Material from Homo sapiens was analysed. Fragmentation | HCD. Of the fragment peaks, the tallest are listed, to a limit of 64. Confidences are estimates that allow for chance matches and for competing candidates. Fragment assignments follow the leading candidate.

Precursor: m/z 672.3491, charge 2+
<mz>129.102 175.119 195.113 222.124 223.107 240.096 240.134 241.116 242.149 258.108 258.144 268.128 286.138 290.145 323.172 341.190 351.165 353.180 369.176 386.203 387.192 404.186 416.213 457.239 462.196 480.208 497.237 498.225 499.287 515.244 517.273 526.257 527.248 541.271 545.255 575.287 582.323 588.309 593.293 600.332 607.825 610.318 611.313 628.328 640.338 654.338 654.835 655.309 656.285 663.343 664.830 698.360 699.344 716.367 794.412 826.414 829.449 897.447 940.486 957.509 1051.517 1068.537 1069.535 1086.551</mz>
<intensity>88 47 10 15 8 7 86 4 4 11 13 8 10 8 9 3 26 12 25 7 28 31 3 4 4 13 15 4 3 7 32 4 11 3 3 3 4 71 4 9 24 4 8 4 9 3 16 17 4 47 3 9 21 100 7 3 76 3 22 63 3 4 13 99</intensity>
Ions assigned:
y1	175.119
internal EQ-H2O	240.096
b2-H2O	240.134
b2-NH3	241.116
internal QL	242.149
internal EQ	258.108
b2	258.144
y2	290.145
b3-H2O	369.176
internal KEQ	386.203
y3	404.186
b4-H2O	497.237
internal KEQL	499.287
b4	515.244
y4	517.273
y5	588.309
a5	600.332
y10²⁺	607.825
b5-H2O	610.318
b5	628.328
p-H2O²⁺	663.343
y6-H2O	698.360
y6-NH3	699.344
y6	716.367
y7	829.449
y8-NH3	940.486
y8	957.509
y9-H2O	1068.537
y9	1086.551
Proposed peptide: EKEQLQALNDR - secure
PTMs: none
Formula: C55H94N18O21
Monoisotopic mass: 1342.6841 Da
Error: -0.3 ppm
Intensity explained: 70%
Bond coverage: 10 of 10
Taxon: Homo sapiens
Neutral mass: 1342.684 Da